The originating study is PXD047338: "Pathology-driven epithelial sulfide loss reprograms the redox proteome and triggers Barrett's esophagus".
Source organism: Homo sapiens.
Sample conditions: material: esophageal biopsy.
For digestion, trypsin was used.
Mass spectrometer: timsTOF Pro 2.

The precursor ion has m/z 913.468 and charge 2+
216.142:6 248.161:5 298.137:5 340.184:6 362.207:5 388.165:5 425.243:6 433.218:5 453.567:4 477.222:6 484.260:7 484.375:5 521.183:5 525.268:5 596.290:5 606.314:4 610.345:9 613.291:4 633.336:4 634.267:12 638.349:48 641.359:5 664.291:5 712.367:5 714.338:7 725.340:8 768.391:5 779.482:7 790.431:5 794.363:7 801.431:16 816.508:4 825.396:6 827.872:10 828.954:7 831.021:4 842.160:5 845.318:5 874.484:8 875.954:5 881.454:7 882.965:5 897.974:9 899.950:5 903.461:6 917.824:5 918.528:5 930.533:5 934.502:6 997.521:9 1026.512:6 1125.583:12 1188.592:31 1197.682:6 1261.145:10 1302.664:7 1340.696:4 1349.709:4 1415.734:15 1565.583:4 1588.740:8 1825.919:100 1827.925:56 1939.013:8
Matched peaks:
y2 +TK	248.16
y3 +N	362.21
y4 +D	477.22
y7 +SLI	790.43
y11	1188.59
y13 +NL	1415.73
b3 +APE	298.14
b5 +IN	525.27
b6 +L	638.35
b13	1349.71
int PEI	340.18
Likeliest peptide: APEINLPGPM[+15.9949]SLIDNTK (99%)
Modified residues: oxidation on M10 | Theoretical neutral mass: 1824.9292 Da | Bonds covered: 8 of 16 | Source protein: Guanylate-binding protein 2 (GBP2, P32456) | Species: Homo sapiens | Measured neutral mass: 1824.921 Da | Stretches of unproven order: A1-E3, P7-M10, S11-I13, T16-K17